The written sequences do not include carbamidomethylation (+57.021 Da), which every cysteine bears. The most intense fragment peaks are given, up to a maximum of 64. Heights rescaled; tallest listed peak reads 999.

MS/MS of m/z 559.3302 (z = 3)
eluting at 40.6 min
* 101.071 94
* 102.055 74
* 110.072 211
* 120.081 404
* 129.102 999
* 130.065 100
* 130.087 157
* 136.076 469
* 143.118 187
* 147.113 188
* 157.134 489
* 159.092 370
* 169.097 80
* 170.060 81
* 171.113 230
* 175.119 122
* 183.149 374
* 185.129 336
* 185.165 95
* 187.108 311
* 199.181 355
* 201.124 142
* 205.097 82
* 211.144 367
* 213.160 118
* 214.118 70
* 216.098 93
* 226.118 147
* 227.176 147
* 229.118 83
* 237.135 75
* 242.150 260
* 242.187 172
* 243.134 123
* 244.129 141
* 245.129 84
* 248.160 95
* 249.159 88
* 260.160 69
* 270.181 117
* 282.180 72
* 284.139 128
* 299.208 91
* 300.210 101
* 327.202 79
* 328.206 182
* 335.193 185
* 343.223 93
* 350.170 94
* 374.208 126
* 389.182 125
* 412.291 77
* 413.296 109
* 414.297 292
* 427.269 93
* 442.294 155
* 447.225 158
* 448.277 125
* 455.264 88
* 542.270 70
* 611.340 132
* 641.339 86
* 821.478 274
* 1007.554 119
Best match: LALDKKWPLYLSTK
Certainty: 0.99
PTMs: none
Molecular formula: C81H130N18O20
Theoretical neutral mass: 1674.9709 Da
Matched intensity: 33%
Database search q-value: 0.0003
Observed mass: 1674.969 Da
Order not fixed by the main ion series: L1-A2, L3-K6, P8-L9
Ions assigned:
* 101.071 94 (?)
* 102.055 74 (?)
* 110.072 211 (?)
* 120.081 404 (?)
* 129.102 999 (y1-H2O)
* 130.065 100 (?)
* 130.087 157 (y1-NH3)
* 136.076 469 (imm(Y))
* 143.118 187 (?)
* 147.113 188 (y1)
* 157.134 489 (a2)
* 159.092 370 (?)
* 169.097 80 (?)
* 170.060 81 (?)
* 171.113 230 (?)
* 175.119 122 (?)
* 183.149 374 (?)
* 185.129 336 (b2)
* 185.165 95 (?)
* 187.108 311 (?)
* 199.181 355 (?)
* 201.124 142 (?)
* 205.097 82 (?)
* 211.144 367 (?)
* 213.160 118 (?)
* 214.118 70 (?)
* 216.098 93 (?)
* 226.118 147 (?)
* 227.176 147 (?)
* 229.118 83 (?)
* 237.135 75 (?)
* 242.150 260 (?)
* 242.187 172 (?)
* 243.134 123 (?)
* 244.129 141 (?)
* 245.129 84 (?)
* 248.160 95 (y2)
* 249.159 88 (?)
* 260.160 69 (?)
* 270.181 117 (?)
* 282.180 72 (?)
* 284.139 128 (?)
* 299.208 91 (?)
* 300.210 101 (?)
* 327.202 79 (?)
* 328.206 182 (?)
* 335.193 185 (y3)
* 343.223 93 (?)
* 350.170 94 (?)
* 374.208 126 (int PLY)
* 389.182 125 (?)
* 412.291 77 (?)
* 413.296 109 (?)
* 414.297 292 (?)
* 427.269 93 (?)
* 442.294 155 (?)
* 447.225 158 (?)
* 448.277 125 (y4)
* 455.264 88 (?)
* 542.270 70 (?)
* 611.340 132 (y5)
* 641.339 86 (?)
* 821.478 274 (y7)
* 1007.554 119 (y8)

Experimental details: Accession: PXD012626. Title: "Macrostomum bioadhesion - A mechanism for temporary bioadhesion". organism=Macrostomum lignano. Experimental condition: strain: DV1. Digestion enzyme: trypsin. For these measurements the instrument was Q Exactive and fragmentation was done by HCD.